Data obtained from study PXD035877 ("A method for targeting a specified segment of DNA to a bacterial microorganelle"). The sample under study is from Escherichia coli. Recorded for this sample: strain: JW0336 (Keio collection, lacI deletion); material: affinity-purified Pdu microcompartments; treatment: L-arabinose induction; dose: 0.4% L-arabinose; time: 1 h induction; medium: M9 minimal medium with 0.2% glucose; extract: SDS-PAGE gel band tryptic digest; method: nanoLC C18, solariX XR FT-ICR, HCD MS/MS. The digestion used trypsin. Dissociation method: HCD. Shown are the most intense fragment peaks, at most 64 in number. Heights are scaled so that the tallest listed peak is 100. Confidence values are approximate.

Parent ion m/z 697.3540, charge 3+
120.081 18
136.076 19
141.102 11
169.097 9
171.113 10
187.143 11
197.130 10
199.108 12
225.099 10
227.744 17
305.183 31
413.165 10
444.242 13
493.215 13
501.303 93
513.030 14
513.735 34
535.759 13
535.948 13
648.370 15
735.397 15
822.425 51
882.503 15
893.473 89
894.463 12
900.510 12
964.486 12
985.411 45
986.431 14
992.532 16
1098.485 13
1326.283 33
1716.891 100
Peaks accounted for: 120.081 immonium F, 136.076 immonium Y, 171.113 internal VA, 197.130 internal PV, 305.183 y3, 493.215 b8(2+), 501.303 y5, 648.370 y6, 735.397 y7, 822.425 y8, 893.473 y9, 985.411 b8, 992.532 y10
Candidate: YKDYSVNDLVASSFPVSAK (prob. 90%)
Molecular formula: C95H144N22O31 | Mass error: +1.6 ppm | Protein: Oligopeptide transport system permease protein OppB (oppB, P0AFH4) | Residues: 81-99 | Protein's organism: Escherichia coli